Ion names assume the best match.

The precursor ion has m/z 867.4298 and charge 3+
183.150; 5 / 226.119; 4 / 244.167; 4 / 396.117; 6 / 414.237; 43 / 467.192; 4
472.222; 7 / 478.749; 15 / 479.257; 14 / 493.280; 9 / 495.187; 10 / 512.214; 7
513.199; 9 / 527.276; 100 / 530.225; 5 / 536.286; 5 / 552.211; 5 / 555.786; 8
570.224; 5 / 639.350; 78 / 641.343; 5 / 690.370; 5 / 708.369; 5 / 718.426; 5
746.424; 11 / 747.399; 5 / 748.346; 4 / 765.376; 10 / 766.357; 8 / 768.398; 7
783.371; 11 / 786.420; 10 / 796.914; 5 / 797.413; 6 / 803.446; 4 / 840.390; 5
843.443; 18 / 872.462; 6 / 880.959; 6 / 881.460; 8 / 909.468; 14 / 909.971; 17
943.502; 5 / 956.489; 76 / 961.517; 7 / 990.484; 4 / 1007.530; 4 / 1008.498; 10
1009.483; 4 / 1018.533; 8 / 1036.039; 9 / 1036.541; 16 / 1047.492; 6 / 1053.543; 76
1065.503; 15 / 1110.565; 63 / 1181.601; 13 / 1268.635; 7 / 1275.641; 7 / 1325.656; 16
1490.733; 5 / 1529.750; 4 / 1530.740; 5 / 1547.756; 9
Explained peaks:
527.276: y11(2+)
639.350: y7
1053.543: y11
956.489: y10
1110.565: y12
414.237: y4
843.443: y9
909.971: y21(2+) isotope
1325.656: y15
1036.541: y24(2+) isotope
1065.503: b13
478.749: y10(2+)
909.468: y21(2+)
1181.601: y13
783.371: b9
786.420: y8
513.199: b6-NH3
1547.756: b19
493.280: internal PAGPIG
1036.039: y24(2+)
881.460: y20(2+) isotope
555.786: y12(2+)
1268.635: y14
512.214: b6-H2O
472.222: internal P(ox)GFPG
1275.641: b15
768.398: y17(2+)
797.413: y18(2+) isotope
1047.492: b13-H2O
880.959: y20(2+)
796.914: y18(2+)
570.224: b7-NH3
530.225: b6
1530.740: b19-NH3
1490.733: b18
840.390: b10
244.167: y2
226.119: internal GPA
1007.530: y23(2+)
1529.750: b19-H2O
Sequences that fit:
  GNDGSVGPVGPAGPIGSAGPP(ox)GFPGAP(ox)GPK [medium]
Measured neutral mass: 2599.268 Da

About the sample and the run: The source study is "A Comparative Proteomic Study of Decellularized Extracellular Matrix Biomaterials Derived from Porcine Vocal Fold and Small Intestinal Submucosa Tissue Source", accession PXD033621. This sample is of Sus scrofa origin. Conditions of this sample: material: vocal fold; treatment: decellularized. enzyme=trypsin. Acquisition was done on Orbitrap Fusion.